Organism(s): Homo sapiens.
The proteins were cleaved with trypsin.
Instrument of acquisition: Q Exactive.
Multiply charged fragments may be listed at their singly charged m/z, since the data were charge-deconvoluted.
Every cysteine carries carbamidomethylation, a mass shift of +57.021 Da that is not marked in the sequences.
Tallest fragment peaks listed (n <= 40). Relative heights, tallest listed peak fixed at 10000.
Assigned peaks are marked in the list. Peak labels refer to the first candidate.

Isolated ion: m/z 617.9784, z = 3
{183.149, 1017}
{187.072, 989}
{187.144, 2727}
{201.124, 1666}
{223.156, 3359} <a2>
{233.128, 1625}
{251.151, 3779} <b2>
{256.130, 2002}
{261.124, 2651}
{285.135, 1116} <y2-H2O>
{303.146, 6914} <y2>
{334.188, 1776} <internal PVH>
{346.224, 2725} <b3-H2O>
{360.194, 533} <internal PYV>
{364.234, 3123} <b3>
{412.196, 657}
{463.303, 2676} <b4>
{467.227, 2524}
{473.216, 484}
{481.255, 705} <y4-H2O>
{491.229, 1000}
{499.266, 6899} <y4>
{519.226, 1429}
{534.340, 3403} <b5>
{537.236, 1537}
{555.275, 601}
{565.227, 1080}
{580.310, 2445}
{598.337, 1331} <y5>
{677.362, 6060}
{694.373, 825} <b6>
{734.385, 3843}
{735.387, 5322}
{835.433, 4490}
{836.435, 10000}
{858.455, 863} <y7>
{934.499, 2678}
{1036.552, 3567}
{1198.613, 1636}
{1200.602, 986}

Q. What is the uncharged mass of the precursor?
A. It comes to 1850.913 Da, via (m/z − 1.00728) × 3.

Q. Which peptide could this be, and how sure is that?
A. HIIVACEGNPYVPVHF
Match confidence: confident, 99%

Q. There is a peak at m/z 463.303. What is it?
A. Assignment for m/z 463.303: b4, i.e. the first 4 residues (HIIV), charge 1+.

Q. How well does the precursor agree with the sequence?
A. Calculated m/z 617.9785 implies an error of -0.2 ppm.